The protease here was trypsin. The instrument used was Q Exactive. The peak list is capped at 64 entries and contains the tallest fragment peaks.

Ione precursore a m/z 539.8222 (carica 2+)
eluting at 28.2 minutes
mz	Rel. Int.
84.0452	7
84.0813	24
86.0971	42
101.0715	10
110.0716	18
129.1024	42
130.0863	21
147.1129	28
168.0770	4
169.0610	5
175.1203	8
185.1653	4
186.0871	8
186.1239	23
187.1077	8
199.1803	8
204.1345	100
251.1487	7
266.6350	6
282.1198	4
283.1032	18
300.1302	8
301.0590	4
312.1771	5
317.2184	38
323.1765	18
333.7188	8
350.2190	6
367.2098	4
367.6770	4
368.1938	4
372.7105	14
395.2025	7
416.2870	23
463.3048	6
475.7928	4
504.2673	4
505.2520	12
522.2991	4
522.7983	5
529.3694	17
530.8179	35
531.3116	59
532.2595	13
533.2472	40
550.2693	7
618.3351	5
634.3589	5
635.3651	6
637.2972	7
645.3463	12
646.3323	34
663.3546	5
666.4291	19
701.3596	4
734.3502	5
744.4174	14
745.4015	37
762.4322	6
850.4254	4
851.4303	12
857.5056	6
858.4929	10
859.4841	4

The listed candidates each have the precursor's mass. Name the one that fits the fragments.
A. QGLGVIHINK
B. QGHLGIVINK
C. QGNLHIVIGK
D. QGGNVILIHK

It is C, QGNLHIVIGK.

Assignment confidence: very high
Fragment matches: 84.0452 is immonium Q-NH3; 84.0813 is immonium K-NH3; 86.0971 is immonium L/I; 101.0715 is a1; 110.0716 is immonium H; 129.1024 is y1-H2O; 130.0863 is y1-NH3; 147.1129 is y1; 168.0770 is b2-H2O; 169.0610 is b2-NH3; 186.0871 is b2; 186.1239 is y2-H2O; 187.1077 is y2-NH3; 204.1345 is y2; 251.1487 is int LH; 266.6350 is b5-H2O++; 282.1198 is b3-H2O; 283.1032 is b3-NH3; 300.1302 is b3; 317.2184 is y3; 323.1765 is b6-H2O++; 333.7188 is y6++; 350.2190 is int HIV; 372.7105 is b7-H2O++; 395.2025 is b4-H2O; 416.2870 is y4; 463.3048 is int LHIV; 475.7928 is y9++; 529.3694 is y5; 530.8179 is precursor-H2O++; 531.3116 is precursor-NH3++; 532.2595 is b5-H2O; 533.2472 is b5-NH3; 550.2693 is b5; 635.3651 is a6; 645.3463 is b6-H2O; 646.3323 is b6-NH3; 663.3546 is b6; 666.4291 is y6; 744.4174 is b7-H2O; 745.4015 is b7-NH3; 762.4322 is b7; 857.5056 is b8-H2O